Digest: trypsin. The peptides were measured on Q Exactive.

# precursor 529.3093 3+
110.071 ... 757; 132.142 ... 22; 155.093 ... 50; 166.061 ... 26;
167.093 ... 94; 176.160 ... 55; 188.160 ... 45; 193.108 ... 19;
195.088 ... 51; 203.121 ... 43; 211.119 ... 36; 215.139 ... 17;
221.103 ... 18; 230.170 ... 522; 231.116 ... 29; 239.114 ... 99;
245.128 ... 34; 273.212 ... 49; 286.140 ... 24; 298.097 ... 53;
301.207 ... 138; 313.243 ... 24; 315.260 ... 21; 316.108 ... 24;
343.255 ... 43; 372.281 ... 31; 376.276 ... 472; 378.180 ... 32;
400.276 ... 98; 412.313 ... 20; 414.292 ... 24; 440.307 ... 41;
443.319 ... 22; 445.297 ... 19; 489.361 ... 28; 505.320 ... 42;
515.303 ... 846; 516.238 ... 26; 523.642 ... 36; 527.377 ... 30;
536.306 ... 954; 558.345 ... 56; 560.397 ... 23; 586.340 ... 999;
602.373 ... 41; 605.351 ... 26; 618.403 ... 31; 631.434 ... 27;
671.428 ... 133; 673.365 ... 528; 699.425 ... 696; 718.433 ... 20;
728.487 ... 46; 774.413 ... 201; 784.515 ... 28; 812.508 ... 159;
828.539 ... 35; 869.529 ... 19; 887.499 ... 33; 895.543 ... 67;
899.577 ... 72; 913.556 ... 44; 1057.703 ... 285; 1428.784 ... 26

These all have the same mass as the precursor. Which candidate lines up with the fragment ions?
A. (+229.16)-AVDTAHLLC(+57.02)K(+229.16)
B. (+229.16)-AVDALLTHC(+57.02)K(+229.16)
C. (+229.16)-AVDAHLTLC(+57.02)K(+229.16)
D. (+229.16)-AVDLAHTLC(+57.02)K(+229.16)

B ((+229.16)-AVDALLTHC(+57.02)K(+229.16)). Matched b and y fragment ions: 5 for A, 12 for B, 6 for C and 7 for D.

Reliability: confident, 99%
Peak labels:
m/z 110.071: immonium H
m/z 211.119: internal TH-28
m/z 215.139: internal LT
m/z 221.103: internal TH-18
m/z 230.170: tag ion
m/z 239.114: internal TH
m/z 273.212: a1
m/z 286.140: internal VDA
m/z 298.097: internal HC(+57.02)
m/z 301.207: b1
m/z 372.281: a2
m/z 376.276: y1
m/z 400.276: b2
m/z 515.303: b3
m/z 536.306: y2
m/z 558.345: a4
m/z 586.340: b4
m/z 671.428: a5
m/z 673.365: y3
m/z 699.425: b5
m/z 774.413: y4
m/z 784.515: a6
m/z 812.508: b6
m/z 887.499: y5
m/z 895.543: b7-18
m/z 913.556: b7